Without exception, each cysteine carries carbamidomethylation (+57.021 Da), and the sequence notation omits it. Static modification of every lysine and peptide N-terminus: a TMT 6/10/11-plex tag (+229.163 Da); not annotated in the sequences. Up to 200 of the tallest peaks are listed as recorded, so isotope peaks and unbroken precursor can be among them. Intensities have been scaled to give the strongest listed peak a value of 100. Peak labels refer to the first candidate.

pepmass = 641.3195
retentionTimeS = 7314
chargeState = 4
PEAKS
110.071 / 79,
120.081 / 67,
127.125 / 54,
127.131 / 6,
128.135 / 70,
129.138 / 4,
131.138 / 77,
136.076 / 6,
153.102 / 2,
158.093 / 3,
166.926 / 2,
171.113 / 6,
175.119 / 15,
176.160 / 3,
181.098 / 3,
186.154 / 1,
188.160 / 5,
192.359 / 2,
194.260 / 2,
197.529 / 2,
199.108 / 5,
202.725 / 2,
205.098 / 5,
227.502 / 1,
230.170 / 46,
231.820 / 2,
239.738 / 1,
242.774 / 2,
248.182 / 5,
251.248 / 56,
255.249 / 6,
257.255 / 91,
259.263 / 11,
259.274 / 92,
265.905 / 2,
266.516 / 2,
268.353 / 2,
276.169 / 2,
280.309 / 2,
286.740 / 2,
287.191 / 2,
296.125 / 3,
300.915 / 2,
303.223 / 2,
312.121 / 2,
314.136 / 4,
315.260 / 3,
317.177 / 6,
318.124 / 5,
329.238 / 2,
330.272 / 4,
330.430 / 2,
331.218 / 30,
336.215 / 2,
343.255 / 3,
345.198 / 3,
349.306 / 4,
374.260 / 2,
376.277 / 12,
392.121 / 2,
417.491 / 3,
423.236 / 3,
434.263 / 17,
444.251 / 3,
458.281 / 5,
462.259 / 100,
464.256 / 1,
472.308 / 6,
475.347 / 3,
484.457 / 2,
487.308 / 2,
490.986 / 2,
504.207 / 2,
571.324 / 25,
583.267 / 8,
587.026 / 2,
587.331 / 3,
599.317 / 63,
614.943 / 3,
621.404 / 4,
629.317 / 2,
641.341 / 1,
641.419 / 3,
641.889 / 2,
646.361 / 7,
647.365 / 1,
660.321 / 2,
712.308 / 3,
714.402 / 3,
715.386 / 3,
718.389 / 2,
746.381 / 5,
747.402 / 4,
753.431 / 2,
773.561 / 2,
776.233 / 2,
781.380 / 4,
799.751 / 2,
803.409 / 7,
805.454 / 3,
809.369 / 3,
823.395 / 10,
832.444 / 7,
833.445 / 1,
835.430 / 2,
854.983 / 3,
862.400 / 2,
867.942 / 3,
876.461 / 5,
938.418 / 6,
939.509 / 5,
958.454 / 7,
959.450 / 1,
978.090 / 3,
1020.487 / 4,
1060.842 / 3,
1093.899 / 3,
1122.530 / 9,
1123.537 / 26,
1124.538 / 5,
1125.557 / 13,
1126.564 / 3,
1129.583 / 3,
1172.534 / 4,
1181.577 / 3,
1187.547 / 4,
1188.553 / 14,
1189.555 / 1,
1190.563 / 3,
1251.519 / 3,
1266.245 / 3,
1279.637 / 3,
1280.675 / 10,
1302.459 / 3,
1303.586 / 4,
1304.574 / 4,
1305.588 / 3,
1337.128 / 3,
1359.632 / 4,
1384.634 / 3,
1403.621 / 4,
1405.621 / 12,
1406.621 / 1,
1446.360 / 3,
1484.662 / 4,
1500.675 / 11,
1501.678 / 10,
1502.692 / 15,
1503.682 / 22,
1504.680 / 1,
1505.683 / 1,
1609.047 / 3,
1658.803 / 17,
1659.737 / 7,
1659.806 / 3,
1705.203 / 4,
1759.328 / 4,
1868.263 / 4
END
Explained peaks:
175.119: y1 +R
276.169: y2 +T
423.236: y3 +F
583.267: y4 +C
712.308: y5 +E
781.380: y10++
1658.803: y11 +P
331.218: b1 +T
462.259: b2 +M
599.317: b3 +H
746.381: b4 +F
803.409: b5 +G
158.093: y1-NH3
1181.577: y7-NH3
444.251: b2-H2O
303.223: a1
434.263: a2
571.324: a3
718.389: a4
296.125: int PTD-H2O
314.136: int PTD
110.071: imm(H)
120.081: imm(F)
230.170: whole tag
127.125: reporter
127.131: reporter
128.135: reporter
129.138: reporter
131.138: reporter
1659.806: y11 13C
Best match: TMHFGTPTDFEKECFTR (99%)
Modifications: only the fixed ones | Precursor mass error: +1.6 ppm | Intensity explained: 49% | Bonds covered: 12 of 16 | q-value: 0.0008 | Organism: Mytilus galloprovincialis | Measured neutral mass: 2561.249 Da | Order not fixed by the main ion series: T8-K12

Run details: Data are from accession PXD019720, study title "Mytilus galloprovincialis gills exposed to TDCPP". Sample species: Mytilus galloprovincialis. Conditions of this sample: run type: fraction series; material: gills; mixed conditions: control, solvent control (acetone) and TDCPP 10 µg/L at 7 and 28 days; extract: high pH reversed-phase peptide fraction; fraction: fraction 6. The protein sample was treated with trypsin for digestion. MS/MS acquired on LTQ Orbitrap Elite.